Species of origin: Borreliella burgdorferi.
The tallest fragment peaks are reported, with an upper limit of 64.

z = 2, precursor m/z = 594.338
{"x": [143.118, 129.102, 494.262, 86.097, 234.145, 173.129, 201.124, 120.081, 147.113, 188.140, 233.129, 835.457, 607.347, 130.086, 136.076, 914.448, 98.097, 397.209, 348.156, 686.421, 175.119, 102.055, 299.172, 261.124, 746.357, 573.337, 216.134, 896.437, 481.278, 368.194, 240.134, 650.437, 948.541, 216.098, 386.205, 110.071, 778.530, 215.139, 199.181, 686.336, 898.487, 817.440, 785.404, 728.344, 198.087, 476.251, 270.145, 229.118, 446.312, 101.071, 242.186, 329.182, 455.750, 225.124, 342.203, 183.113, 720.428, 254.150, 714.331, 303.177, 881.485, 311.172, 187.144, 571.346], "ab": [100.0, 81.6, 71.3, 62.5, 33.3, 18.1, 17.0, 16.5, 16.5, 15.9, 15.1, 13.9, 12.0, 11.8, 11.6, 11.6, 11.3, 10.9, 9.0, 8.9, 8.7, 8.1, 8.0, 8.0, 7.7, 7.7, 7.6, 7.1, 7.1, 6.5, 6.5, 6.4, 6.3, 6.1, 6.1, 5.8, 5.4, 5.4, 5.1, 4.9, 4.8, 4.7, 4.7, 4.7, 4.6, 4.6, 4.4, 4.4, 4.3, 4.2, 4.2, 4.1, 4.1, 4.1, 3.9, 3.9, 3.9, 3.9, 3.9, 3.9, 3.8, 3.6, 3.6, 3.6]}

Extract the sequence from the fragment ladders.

Precursor: m/z 594.338; charge: 2+; neutral mass: 1186.661 Da.

Take water plus a proton (19.018) as the start and read the y series from the C-terminus:
y1 147.113: +128.095 = K
y2 234.145: +87.032 = S
y3 397.209: +163.064 = Y
y4 494.262: +97.053 = P
y5 607.347: +113.085 = L/I
y6 720.428: +113.081 = L/I
y7 835.457: +115.029 = D
y8 948.541: +113.084 = L/I
The gap from the last y ion to the whole peptide (MH+) is 239.13, which corresponds to an unassigned stretch

These steps get as far as <gap 239.13>LDLLPYSK, leaving the gaps open. Any L could be I.

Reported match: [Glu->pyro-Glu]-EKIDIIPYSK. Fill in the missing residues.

239.13 Da is [Glu->pyro-Glu]-EK, whose residues add up to 239.127.
Calculated mass 1186.660 Da; observed 1186.661 Da.

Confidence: near certain, 99%
Peak assignments: 86.097 = imm(L/I); 102.055 = imm(E); 129.102 = y1-H2O; 130.086 = y1-NH3; 136.076 = imm(Y); 147.113 = y1; 216.134 = y2-H2O; 234.145 = y2; 240.134 = b2; 342.203 = internal IDI; 348.156 = internal PYS; 397.209 = y3; 476.251 = y4-H2O; 494.262 = y4; 607.347 = y5; 720.428 = y6; 817.440 = y7-H2O; 835.457 = y7; 948.541 = y8